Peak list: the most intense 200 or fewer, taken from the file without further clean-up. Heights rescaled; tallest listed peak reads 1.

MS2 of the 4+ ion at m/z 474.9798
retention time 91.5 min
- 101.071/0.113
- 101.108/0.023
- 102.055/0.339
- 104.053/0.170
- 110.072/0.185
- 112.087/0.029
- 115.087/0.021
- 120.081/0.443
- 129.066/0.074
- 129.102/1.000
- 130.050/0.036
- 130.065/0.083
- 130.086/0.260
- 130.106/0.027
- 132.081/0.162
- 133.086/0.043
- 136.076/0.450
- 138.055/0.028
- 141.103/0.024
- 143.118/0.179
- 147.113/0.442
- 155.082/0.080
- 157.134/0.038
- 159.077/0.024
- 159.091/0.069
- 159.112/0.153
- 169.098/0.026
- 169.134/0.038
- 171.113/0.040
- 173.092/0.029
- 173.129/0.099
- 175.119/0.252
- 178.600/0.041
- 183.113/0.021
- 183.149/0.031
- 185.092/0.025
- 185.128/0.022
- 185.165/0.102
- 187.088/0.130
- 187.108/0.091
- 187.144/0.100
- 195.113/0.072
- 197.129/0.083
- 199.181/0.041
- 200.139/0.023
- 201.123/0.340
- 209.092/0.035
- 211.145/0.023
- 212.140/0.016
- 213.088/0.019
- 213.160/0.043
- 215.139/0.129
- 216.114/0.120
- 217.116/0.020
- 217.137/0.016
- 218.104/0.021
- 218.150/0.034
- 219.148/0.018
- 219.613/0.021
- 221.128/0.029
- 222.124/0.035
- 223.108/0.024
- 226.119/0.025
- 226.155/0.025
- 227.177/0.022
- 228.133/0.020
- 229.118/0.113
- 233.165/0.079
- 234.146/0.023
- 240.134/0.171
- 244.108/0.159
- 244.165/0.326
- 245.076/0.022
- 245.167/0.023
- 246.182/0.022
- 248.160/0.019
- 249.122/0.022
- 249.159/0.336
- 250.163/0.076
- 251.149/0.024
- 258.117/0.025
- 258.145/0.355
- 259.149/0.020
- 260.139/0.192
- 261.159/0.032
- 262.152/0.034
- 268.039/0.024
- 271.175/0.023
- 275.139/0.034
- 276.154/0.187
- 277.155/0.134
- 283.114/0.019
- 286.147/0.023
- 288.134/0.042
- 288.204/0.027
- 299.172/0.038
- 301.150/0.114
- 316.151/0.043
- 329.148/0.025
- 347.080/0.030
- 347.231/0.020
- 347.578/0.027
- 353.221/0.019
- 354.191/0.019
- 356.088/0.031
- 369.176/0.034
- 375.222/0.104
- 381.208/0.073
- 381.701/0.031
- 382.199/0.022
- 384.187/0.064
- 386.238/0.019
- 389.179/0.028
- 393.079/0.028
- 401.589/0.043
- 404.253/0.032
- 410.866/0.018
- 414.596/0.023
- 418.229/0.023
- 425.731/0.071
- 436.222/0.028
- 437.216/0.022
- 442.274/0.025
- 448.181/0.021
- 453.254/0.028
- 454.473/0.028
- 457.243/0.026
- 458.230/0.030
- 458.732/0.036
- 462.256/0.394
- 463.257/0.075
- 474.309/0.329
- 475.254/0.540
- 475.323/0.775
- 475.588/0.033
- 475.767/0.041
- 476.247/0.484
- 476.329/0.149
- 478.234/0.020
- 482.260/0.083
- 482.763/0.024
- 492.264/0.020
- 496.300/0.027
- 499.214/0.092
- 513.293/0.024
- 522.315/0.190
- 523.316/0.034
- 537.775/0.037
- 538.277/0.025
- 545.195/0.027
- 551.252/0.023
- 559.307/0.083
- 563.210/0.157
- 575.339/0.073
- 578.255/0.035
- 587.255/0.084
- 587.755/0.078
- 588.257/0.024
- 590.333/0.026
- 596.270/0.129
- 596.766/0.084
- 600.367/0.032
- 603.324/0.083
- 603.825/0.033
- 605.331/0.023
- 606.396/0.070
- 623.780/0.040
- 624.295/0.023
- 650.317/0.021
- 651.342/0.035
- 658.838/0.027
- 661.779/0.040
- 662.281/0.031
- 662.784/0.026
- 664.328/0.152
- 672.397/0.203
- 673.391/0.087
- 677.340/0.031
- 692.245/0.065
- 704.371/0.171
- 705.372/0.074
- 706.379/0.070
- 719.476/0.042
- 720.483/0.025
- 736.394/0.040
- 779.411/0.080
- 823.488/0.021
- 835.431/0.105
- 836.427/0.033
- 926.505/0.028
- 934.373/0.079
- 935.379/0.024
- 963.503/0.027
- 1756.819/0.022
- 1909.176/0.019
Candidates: {"KGDM(+15.99)DELEKEMLSVEK": 0.99}
Calculated mass: 1895.8856 Da; Precursor mass error: +2.3 ppm; Protein match: Structural maintenance of chromosomes protein 1A (SMC1A, Q14683); Location: 330-345; Observed mass: 1895.890 Da
Identified fragments: a1 = 101.108 | imm E = 102.055 | imm M = 104.053 | y1-18 = 129.102 | y2-17^2 = 130.065 | y1-17 = 130.086 | y1 = 147.113 | b2-17 = 169.098 | y2-18 = 258.145 | y2-18 isotope = 259.149 | y2 = 276.154 | b3 = 301.150 | internal SVE = 316.151 | y3 = 375.222 | b4-64 = 384.187 | b4 = 448.181 | y4 = 462.256 | y4 isotope = 463.257 | y8^2 = 482.260 | y8^2 isotope = 482.763 | b5-64 = 499.214 | y9-18^2 = 537.775 | y9-18^2 isotope = 538.277 | b5-18 = 545.195 | b5 = 563.210 | y5 = 575.339 | b10-18^2 = 587.255 | b10-18^2 isotope = 587.755 | b10-18^2 2nd isotope = 588.257 | b10^2 = 596.270 | y10^2 = 603.324 | y10^2 isotope = 603.825 | y11-18^2 = 658.838 | b11^2 = 661.779 | b11^2 isotope = 662.281 | b11^2 2nd isotope = 662.784 | b6 = 692.245 | y7 = 835.431 | y7 isotope = 836.427 | b8 = 934.373 | b8 isotope = 935.379 | y8 = 963.503

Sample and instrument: Organism of origin: Homo sapiens. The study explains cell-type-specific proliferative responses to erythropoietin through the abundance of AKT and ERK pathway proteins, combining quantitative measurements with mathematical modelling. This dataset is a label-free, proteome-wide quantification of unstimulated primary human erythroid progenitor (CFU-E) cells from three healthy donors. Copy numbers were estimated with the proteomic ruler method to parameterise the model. Sample conditions: strain: primary erythroid progenitor (CFU-E) cells; material: whole cell lysate; clinical group: healthy donor; treatment: unstimulated, growth factor deprived; method: label-free LC-MS/MS, Q Exactive. Digestion: trypsin. Peptide fragmentation: HCD.